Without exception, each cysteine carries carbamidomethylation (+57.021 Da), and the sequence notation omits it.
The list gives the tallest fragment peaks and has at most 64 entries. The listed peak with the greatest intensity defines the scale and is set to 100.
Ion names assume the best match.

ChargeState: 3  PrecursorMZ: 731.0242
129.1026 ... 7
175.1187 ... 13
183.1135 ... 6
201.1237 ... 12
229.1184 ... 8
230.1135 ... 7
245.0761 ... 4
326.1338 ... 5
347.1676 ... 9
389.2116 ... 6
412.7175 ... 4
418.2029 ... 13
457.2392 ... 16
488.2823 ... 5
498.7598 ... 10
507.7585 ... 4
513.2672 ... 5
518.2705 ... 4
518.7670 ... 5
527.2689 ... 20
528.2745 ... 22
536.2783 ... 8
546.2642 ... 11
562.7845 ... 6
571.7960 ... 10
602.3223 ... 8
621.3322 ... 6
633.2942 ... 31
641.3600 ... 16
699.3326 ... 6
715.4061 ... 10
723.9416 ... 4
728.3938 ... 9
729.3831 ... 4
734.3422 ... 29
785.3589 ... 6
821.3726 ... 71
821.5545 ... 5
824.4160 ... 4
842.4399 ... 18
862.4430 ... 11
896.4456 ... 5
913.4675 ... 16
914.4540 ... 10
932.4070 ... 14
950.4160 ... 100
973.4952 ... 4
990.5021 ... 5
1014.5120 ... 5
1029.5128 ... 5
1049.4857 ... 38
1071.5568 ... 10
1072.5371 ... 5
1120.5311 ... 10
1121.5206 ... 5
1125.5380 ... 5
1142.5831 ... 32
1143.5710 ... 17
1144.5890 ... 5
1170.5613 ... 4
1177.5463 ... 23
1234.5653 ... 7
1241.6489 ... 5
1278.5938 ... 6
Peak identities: 175.1187: y1 | 347.1676: y3 | 418.2029: y4 | 546.2642: y5 | 633.2942: y6 | 734.3422: y7 | 821.3726: y8 | 950.4160: y9 | 1049.4857: y10 | 1120.5311: y11 | 1177.5463: y12 | 1278.5938: y13 | 457.2392: b5 | 528.2745: b6 | 641.3600: b7 | 728.3938: b8 | 842.4399: b9 | 913.4675: b10 | 1014.5120: b11 | 507.7585: b11^2+ | 1071.5568: b12 | 536.2783: b12^2+ | 1142.5831: b13 | 571.7960: b13^2+ | 1241.6489: b14 | 621.3322: b14^2+ | 932.4070: y9-18 | 183.1135: b2-17 | 824.4160: b9-18 | 412.7175: b9-18^2+ | 896.4456: b10-17 | 498.7598: b11-18^2+ | 527.2689: b12-18^2+ | 1125.5380: b13-17 | 562.7845: b13-18^2+ | 914.4540: b20-17^2+ | 201.1237: internal LS | 229.1184: internal VE | 230.1135: internal ATG
Possible sequences:
#1 KAEGAALSNATGAVESTSQAGDR (0.99)
Modifications: none | Chemical formula: C87H147N29O37 | Calculated monoisotopic mass: 2190.0513 Da | Precursor error: -0.2 ppm | Intensity explained: 81% | Cleavages seen: 17 of 22 | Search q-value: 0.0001 | Protein: Protein kinase C and casein kinase substrate in neurons protein 1 (Pacsin1, Q9Z0W5) | Protein's organism: Rattus norvegicus | Observed mass: 2190.051 Da | Stretches of unproven order: K1-A5, G21-D22

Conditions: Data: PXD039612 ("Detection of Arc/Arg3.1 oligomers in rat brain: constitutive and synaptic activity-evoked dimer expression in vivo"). Derived from Rattus norvegicus. Proteins were cut into peptides with trypsin. Spectra were recorded on Orbitrap Exploris 480 using HCD fragmentation.